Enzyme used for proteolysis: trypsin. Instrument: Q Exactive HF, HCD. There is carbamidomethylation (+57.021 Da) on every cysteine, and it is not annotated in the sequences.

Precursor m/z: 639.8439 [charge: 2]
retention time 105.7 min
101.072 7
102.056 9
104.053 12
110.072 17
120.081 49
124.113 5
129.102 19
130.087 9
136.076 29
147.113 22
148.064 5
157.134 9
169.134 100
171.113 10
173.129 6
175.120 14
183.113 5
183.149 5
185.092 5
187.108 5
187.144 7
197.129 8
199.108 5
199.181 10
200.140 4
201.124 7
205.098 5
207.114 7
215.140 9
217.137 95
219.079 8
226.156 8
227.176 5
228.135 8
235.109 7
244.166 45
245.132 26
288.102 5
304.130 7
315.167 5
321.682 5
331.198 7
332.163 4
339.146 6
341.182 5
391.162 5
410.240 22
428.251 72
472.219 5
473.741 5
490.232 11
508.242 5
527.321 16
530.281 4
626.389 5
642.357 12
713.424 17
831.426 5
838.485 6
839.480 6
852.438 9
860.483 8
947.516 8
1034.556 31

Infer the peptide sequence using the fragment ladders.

A precursor at m/z 639.8439 with charge 2+ means a neutral mass of 1277.673 Da.

The y series is read from the C-terminus and starts from water plus a proton (19.018):
y1 147.113: +128.095 = K
y2 244.166: +97.053 = P
y3 331.198: +87.032 = S
y4 428.251: +97.053 = P
y5 527.321: +99.070 = V
y6 626.389: +99.068 = V
y7 713.424: +87.035 = S
y8 860.483: +147.059 = F
y9 947.516: +87.033 = S
y10 1034.556: +87.040 = S
Final y -> MH+: 244.12 = a gap, perhaps F + P, or L/I + M

Starting from a proton (1.007), the b series reads from the N-terminus:
b2 245.132: +244.125 = a gap, perhaps F + P, or L/I + M
b3 332.163: +87.031 = S

The steps fix [244.125]SSFSVVPSPK, where a mass stands for residues that they leave open.

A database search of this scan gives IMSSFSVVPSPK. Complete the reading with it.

- IM: calculated 244.125, observed 244.125
Whole peptide: calculated 1277.669 Da, measured 1277.673.

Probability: 99%
Peak identities: {"immonium M": 104.053, "immonium F": 120.081, "y1-H2O": 129.102, "y1-NH3": 130.087, "y1": 147.113, "int VP-CO": 169.134, "int PS": 185.092, "int SV": 187.108, "int VP": 197.129, "int SF-CO": 207.114, "a2": 217.137, "int MS": 219.079, "y2-H2O": 226.156, "int SF": 235.109, "y2": 244.166, "b2": 245.132, "y3": 331.198, "b3": 332.163, "y4-H2O": 410.240, "y4": 428.251, "y5": 527.321, "y6": 626.389, "y7": 713.424, "y8": 860.483, "y9": 947.516, "y10": 1034.556}